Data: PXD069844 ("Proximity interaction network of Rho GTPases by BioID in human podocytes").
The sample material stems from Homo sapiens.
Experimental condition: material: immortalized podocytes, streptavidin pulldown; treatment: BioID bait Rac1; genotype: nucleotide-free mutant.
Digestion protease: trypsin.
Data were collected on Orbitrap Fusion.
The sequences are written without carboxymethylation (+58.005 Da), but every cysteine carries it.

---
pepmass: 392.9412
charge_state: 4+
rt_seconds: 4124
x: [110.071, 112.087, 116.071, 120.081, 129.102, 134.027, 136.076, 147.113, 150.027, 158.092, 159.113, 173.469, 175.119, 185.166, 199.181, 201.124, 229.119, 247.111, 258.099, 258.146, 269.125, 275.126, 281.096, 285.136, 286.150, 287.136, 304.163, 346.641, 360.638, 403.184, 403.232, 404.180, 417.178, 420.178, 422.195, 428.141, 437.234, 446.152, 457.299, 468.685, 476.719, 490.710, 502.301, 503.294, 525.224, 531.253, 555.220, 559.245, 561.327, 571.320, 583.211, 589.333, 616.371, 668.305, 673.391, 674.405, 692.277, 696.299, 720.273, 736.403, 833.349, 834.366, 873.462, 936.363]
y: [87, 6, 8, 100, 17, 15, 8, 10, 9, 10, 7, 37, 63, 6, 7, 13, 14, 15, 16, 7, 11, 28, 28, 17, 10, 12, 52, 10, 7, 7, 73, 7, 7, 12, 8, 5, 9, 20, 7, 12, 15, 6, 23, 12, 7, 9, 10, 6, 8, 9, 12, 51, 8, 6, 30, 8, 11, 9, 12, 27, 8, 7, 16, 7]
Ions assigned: y1 (175.119), y2 (304.163), y3 (403.232), y4 (502.301), y5 (589.333), y6 (736.403), y7 (873.462), y7^2 (437.234), b5 (696.299), b6 (833.349), b6^2 (417.178), b7^2 (490.710), y1-NH3 (158.092), y2-H2O (286.150), y2-NH3 (287.136), y5-H2O (571.320), b8-H2O^2 (525.224), a2 (247.111), a5 (668.305), int VE-CO (201.124), int VE (229.119), int HH (275.126), int FH (285.136), int FHH (422.195), int CFH (446.152), int CFHH (583.211), imm. H (110.071), imm. R-NH3 (112.087), imm. F (120.081)
Candidate: ICFHHHFSVVER [high]
Mass error: +0.2 ppm | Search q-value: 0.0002 | Protein: AP-3 complex subunit delta-1 (AP3D1, O14617) | Protein's organism: Homo sapiens | Observed mass: 1567.736 Da | Stretches of unproven order: I1-H5